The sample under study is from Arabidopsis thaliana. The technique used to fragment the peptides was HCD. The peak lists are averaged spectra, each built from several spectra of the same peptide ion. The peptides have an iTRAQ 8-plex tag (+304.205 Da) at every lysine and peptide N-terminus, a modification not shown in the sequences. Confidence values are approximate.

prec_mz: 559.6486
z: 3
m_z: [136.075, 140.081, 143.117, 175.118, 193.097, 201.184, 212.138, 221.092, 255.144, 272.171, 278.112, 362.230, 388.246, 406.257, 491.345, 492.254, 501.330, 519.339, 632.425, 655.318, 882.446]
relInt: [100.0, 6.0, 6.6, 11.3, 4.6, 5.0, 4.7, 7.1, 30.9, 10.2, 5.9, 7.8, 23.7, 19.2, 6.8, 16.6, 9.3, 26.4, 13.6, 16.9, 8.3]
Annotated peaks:
175.118	y1
272.171	y2
492.254	y4
655.318	y5
882.446	y8
406.257	b1
519.339	b2
632.425	b3
255.144	y2-NH3
501.330	b2-H2O
491.345	a2
193.097	int(YG-CO)
221.092	int(YG)
278.112	int(YGG)
136.075	Imm-Y
Putative peptide: TLLYGGIYGYPR
Conf.: 99%
Modifications: only the fixed ones
Intensity explained: 84%
Bond coverage: 8 of 11
Protein match: Fructose-1,6-bisphosphatase 1, chloroplastic (CFBP1, P25851)
Order not fixed by the main ion series: G5-I7, G9-Y10